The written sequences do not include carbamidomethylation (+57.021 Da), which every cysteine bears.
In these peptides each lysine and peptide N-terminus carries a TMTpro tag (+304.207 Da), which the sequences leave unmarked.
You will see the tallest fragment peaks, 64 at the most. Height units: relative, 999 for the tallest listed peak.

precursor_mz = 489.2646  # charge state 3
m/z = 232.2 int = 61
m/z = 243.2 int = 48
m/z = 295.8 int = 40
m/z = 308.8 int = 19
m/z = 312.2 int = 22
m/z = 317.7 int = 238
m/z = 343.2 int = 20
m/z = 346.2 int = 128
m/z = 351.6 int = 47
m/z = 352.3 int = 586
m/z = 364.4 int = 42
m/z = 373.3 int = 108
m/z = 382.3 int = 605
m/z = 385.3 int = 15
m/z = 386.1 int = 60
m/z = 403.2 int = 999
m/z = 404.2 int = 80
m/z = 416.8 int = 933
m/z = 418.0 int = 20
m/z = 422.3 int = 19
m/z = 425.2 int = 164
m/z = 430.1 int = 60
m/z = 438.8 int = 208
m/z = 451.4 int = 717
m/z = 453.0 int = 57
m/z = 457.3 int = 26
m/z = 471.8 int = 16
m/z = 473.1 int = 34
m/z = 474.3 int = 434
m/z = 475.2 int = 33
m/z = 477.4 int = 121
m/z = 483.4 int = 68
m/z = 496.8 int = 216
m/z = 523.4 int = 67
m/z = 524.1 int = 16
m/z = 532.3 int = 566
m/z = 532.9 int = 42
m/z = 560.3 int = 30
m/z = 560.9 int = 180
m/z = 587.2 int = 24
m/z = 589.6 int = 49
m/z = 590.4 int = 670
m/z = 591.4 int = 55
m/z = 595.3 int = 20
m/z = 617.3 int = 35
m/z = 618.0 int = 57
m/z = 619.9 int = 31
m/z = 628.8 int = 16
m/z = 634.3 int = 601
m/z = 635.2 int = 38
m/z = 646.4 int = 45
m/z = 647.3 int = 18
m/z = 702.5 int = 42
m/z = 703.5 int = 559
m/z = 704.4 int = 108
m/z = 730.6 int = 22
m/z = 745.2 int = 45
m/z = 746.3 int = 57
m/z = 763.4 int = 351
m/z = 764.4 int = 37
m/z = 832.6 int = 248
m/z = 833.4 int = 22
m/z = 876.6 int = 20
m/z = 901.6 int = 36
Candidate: TALIECAGNGR (prob. 99%)
Calculated mass: 1464.7680 Da | Mass error: +2.7 ppm | Matched intensity: 82% | Bonds covered: 9 of 10 | From protein: Sulfite oxidase (DEJ46_07345, A0A5P2AL36) | Protein's organism: Streptomyces venezuelae | Observed mass: 1464.772 Da
Peaks accounted for:
y2 232.2
y3 346.2
y4 403.2
y5 474.3
y6 634.3
y6++ 317.7
y7 763.4
y7++ 382.3
y8++ 438.8
b2 477.4
b3 590.4
b4 703.5
b4++ 352.3
b5 832.6
b5++ 416.8
b6++ 496.8
b7++ 532.3
b8++ 560.9
b9++ 618.0
b10++ 646.4
y5-NH3 457.3
y6-NH3 617.3
y7-NH3 746.3
y7-H2O++ 373.3
b7-H2O++ 523.4
y4 isotope 404.2
y5 isotope 475.2
b3 isotope 591.4
y6 isotope 635.2
b4 isotope 704.4
y7 isotope 764.4
b5 isotope 833.4

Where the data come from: Sample from Streptomyces venezuelae. Sample conditions: strain: NRRL B-65442; material: mycelium from agar colonies; time: 5 days; mixed channels: wild type and mtrA deletion, each on MYM agar and R2YE agar; genome: NZ_CP018074.1. Peptides were produced with trypsin as the protease. Instrument = Orbitrap Eclipse; fragmentation = CID. MS2 resolution: low (0.5 m/z tolerance).